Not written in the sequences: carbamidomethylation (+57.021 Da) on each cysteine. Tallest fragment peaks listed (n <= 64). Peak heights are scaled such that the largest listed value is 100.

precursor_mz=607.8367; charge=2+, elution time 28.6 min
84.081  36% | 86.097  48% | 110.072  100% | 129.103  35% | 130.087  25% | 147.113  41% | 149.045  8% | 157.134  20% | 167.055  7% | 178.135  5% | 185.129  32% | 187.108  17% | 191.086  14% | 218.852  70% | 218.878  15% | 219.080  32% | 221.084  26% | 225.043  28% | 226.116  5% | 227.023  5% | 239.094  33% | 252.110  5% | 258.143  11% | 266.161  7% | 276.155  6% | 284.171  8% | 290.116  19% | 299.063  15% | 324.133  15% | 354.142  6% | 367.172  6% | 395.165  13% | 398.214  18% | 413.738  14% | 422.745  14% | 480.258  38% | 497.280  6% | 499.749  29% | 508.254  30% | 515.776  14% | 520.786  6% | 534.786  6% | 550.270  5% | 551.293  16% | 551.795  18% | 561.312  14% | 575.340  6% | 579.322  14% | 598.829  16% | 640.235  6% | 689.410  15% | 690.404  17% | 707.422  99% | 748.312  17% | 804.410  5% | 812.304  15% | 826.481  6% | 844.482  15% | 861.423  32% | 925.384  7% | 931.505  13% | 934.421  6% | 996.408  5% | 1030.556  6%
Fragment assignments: y(1) (147.113) | y(2) (284.171) | y(4) (398.214) | y(5) (497.280) | y(7) (707.422) | y(8) (844.482) | y(8)^2 (422.745) | y(9)^2 (480.258) | y(10) (1030.556) | y(10)^2 (515.776) | y(11)^2 (551.293) | b(2) (185.129) | b(5) (508.254) | b(10) (931.505) | b(11)^2 (534.786) | y(1)-H2O (129.103) | y(1)-NH3 (130.087) | y(2)-H2O (266.161) | y(7)-NH3 (690.404) | a(2) (157.134) | precursor-H2O^2 (598.829) | GGH internal (252.110) | ADH internal (324.133) | AADH internal (395.165) | PLVGGH internal (561.312) | immonium K-NH3 (84.081) | immonium L/I (86.097) | immonium H (110.072) | y(11)^2 13C (551.795)
ID: IAADHPLVGGHK (99%)
Chemical formula: C54H87N17O15
Calculated mass: 1213.6568 Da
Explained intensity: 58%
Bonds covered: 9 of 11
Species: Drosophila melanogaster
Neutral mass: 1213.659 Da
Order not shown by the fragments: P6-L7

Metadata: The sample material stems from Drosophila melanogaster. Recorded for this sample: material: flight muscle. Protease: trypsin. How were the spectra acquired? On Q Exactive HF, using HCD.